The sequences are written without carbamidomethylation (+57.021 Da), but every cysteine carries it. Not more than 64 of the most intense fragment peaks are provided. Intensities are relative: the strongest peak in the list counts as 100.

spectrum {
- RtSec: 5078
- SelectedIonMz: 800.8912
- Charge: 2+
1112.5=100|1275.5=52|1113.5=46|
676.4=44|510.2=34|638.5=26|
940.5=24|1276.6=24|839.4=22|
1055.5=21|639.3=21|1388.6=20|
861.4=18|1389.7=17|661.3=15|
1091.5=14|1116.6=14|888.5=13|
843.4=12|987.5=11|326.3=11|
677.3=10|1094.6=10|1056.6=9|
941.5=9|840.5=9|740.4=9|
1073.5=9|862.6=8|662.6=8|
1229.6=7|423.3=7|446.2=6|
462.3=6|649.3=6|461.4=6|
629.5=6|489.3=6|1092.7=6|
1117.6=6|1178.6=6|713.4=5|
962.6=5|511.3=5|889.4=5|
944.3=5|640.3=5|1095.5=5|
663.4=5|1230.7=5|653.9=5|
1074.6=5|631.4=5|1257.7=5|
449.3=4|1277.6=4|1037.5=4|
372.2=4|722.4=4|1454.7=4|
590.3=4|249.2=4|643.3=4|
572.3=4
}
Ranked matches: {"VILYGDTVTESM[Oxidation]EK": "99%"}
Theoretical neutral mass: 1599.7702 Da; Error: -1.5 ppm; Bond coverage: 11 of 13; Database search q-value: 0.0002; Residues whose order the peaks leave open: V1-I2, M12-E13
Peak identities:
- y(3) +M[Oxidation]EK, 423.3
- y(4) +S, 510.2
- y(6) +TE, 740.4
- y(7) +V, 839.4
- y(8) +T, 940.5
- y(9) +D, 1055.5
- y(10) +G, 1112.5
- y(11) +Y, 1275.5
- y(11)++, 638.5
- y(12) +L, 1388.6
- b(3) +VIL, 326.3
- b(4) +Y, 489.3
- b(6) +GD, 661.3
- b(8) +TV, 861.4
- b(9) +T, 962.6
- b(10) +E, 1091.5
- b(11) +S, 1178.6
- b(13) +M[Oxidation]E, 1454.7
- y(6)-H2O, 722.4
- y(9)-H2O, 1037.5
- y(10)-H2O, 1094.6
- y(11)-H2O, 1257.7
- b(6)-H2O, 643.3
- b(8)-H2O, 843.4
- b(10)-H2O, 1073.5
- a(4), 461.4
- y(4) isotope, 511.3
- y(7) isotope, 840.5
- b(8) isotope, 862.6
- y(8) isotope, 941.5
- y(9) isotope, 1056.6
- b(10) isotope, 1092.7
- y(10) isotope, 1113.5
- y(11) isotope, 1276.6
- y(12) isotope, 1389.7

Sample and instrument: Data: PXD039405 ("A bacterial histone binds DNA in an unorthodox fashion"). Digestion enzyme: trypsin. Dissociation method: CID. MS2 resolution: low (0.5 m/z tolerance).